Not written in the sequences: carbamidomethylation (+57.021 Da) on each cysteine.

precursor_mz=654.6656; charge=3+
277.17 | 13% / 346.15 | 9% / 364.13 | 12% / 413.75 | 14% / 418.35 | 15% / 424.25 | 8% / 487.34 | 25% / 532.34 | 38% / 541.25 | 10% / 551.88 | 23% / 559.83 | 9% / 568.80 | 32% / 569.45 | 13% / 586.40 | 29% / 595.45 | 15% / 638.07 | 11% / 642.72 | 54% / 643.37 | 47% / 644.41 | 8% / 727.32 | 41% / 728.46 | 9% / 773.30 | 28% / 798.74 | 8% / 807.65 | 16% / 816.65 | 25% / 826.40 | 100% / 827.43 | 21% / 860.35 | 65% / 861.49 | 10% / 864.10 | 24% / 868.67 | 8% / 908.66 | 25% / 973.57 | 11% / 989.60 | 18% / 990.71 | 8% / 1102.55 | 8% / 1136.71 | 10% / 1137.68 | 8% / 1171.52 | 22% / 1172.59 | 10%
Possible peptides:
1) [Delta:H(2)C(2)]-EAGSAVDAVFESIQNSLAK (80%)
2) something else (20%)
Precursor neutral mass: 1960.975 Da
Peak labels:
mz,ion
413.75,b9(2+)
418.35,y4
424.25,b5-H2O
487.34,b10(2+)
532.34,y5
541.25,b6
551.88,b11(2+)
559.83,y10-H2O(2+)
568.80,y10(2+)
586.40,b12-H2O(2+)
595.45,b12(2+)
642.72,b13-H2O(2+)
727.32,b8
728.46,b8 M+1
773.30,y7 or b15(2+)
807.65,b16-H2O(2+)
816.65,b16(2+)
826.40,b9
827.43,b9 M+1
860.35,y8
861.49,y8 M+1
864.10,b17-H2O(2+)
868.67,y17(2+)
908.66,b18(2+)
973.57,b10
989.60,y9
990.71,y9 M+1
1102.55,b11
1136.71,y10
1137.68,y10 M+1
1171.52,b12-H2O
1172.59,b12-H2O M+1

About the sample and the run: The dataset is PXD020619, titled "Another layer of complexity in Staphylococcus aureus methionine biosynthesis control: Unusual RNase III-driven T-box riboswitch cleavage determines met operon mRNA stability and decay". The specimen is from Staphylococcus aureus subsp. aureus str. Newman. Recorded for this sample: strain: Newman; material: cells; medium: chemically defined medium without methionine; treatment: methionine addition after methionine deprivation; dose: 10 mM methionine. The sample was digested using trypsin. Fragment tolerance: 0.5 m/z.